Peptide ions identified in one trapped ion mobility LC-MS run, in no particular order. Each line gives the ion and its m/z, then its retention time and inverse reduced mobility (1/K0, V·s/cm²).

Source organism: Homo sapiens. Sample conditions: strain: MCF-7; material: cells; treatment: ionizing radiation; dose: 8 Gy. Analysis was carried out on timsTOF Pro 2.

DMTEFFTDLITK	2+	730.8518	84.0	0.999
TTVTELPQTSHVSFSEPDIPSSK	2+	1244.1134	43.0	1.295
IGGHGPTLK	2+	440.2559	2.4	0.830
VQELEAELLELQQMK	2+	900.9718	69.6	1.138
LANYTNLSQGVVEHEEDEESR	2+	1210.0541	31.8	1.295
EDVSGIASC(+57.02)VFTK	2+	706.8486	43.8	0.992
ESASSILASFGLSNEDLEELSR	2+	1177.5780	81.1	1.289
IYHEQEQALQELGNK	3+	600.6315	21.8	0.837
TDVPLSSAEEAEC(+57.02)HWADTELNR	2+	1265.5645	51.1	1.312
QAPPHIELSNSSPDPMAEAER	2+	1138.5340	34.5	1.258
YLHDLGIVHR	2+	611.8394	16.1	0.957
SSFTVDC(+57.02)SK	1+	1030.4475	8.1	1.126
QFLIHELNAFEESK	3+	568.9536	49.4	0.820
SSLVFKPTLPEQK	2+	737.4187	31.7	1.043
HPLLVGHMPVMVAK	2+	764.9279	30.9	1.130
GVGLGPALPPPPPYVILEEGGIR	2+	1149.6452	80.9	1.297
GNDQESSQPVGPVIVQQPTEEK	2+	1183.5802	29.5	1.242
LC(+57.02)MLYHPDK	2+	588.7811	16.7	0.927
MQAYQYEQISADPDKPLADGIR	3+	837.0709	42.6	1.060
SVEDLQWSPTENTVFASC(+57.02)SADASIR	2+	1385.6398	63.6	1.346
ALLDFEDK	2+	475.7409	35.9	0.830
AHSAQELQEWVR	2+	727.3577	23.1	1.010
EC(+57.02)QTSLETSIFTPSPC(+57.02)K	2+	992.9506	44.2	1.181
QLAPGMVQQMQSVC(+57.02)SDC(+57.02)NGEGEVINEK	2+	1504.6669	46.2	1.358
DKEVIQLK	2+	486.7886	10.6	0.861
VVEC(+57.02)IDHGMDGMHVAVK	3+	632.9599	26.2	0.903
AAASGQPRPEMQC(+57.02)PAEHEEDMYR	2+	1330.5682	15.3	1.270
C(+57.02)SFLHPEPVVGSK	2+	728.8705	23.5	1.016
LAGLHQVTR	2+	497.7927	7.0	0.847
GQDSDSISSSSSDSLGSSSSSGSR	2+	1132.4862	10.1	1.198
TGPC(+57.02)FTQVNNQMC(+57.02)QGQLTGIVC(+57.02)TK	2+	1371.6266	50.7	1.338
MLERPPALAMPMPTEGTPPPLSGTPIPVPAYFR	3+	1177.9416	80.6	1.104
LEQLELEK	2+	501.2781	21.1	0.878
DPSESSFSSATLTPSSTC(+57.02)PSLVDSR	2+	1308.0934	49.4	1.321
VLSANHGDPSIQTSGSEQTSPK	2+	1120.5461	10.3	1.229
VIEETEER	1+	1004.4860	5.1	1.155
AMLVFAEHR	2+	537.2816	21.3	0.896
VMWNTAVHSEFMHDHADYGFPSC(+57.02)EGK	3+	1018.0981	42.6	1.093
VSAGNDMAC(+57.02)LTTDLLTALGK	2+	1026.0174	83.7	1.229
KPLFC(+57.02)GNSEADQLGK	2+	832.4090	18.2	1.071
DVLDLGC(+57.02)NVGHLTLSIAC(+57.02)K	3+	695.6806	69.3	0.972
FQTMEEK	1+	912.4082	6.4	1.108
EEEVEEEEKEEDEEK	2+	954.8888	6.6	1.130
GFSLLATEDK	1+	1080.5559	34.7	1.234
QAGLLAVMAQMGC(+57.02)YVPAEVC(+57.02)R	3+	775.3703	81.0	1.054
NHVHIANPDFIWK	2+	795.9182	30.7	1.065
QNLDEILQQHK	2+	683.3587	23.4	0.989
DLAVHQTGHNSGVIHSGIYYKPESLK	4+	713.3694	23.5	1.001
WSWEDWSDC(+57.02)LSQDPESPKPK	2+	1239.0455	60.1	1.266